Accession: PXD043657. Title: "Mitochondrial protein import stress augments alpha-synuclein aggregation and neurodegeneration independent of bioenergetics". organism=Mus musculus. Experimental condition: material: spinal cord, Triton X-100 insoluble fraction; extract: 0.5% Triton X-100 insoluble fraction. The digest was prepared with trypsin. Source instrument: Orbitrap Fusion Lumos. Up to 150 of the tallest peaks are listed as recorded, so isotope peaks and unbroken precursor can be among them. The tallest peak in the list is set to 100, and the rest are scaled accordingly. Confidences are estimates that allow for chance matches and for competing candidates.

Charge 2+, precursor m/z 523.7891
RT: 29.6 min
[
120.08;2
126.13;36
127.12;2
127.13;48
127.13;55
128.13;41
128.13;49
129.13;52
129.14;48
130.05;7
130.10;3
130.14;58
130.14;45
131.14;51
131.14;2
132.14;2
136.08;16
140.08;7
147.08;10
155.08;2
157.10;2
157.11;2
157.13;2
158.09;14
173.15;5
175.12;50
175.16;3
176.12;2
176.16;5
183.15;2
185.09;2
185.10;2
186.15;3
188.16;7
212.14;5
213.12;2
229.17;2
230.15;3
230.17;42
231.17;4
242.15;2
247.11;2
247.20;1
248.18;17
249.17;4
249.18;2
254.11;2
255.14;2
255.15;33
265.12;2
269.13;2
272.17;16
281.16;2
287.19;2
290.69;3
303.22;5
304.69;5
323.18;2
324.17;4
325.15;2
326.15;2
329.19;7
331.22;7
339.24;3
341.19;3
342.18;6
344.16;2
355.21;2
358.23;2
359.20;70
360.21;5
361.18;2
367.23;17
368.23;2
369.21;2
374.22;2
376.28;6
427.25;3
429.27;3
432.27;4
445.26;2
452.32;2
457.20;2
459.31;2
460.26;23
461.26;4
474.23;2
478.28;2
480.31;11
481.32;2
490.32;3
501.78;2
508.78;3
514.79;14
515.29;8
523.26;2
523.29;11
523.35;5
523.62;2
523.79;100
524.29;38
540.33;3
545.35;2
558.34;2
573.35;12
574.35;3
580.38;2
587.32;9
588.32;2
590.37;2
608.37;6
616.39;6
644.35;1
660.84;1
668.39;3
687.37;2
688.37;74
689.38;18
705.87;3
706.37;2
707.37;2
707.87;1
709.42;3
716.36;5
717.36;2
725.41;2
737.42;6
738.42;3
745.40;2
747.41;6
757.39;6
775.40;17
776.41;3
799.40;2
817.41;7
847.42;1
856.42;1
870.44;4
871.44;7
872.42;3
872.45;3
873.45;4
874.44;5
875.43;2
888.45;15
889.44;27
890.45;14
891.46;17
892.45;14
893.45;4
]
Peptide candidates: {"(tmt)-TELDSPR": "99%"}
Theoretical neutral mass: 1045.5607 Da
Precursor mass error: +2.8 ppm
Matched intensity: 73%
Bond coverage: 6 of 6
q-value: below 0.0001
Order not shown by the fragments: none
Peak identities: 175.12 [y(1)]; 272.17 [y(2)]; 359.20 [y(3)]; 474.23 [y(4)]; 587.32 [y(5)]; 716.36 [y(6)]; 331.22 [b(1)]; 460.26 [b(2)]; 573.35 [b(3)]; 688.37 [b(4)]; 775.40 [b(5)]; 872.45 [b(6)]; 157.11 [y(1)-H2O]; 158.09 [y(1)-NH3]; 255.15 [y(2)-NH3]; 341.19 [y(3)-H2O]; 342.18 [y(3)-NH3]; 457.20 [y(4)-NH3]; 757.39 [b(5)-H2O]; 303.22 [a(1)]; 432.27 [a(2)]; 545.35 [a(3)]; 747.41 [a(5)]; 514.79 [p-H2O^2]; 523.79 [p^2]; 157.10 [int. SP-CO]; 185.09 [int. SP]; 230.17 [tag ion]; 126.13 [reporter ion]; 127.12 [reporter ion]; 127.13 [reporter ion]; 127.13 [reporter ion]; 128.13 [reporter ion]; 128.13 [reporter ion]; 129.13 [reporter ion]; 129.14 [reporter ion]; 130.14 [reporter ion]; 130.14 [reporter ion]; 131.14 [reporter ion]; 131.14 [reporter ion]; 132.14 [reporter ion+i]; 176.12 [y(1)+i]; 231.17 [tag ion+i]; 360.21 [y(3)+i]; 461.26 [b(2)+i]; 515.29 [p-H2O^2+i]; 524.29 [p^2+i]; 574.35 [b(3)+i]; 588.32 [y(5)+i]; 689.38 [b(4)+i]; 717.36 [y(6)+i]; 776.41 [b(5)+i]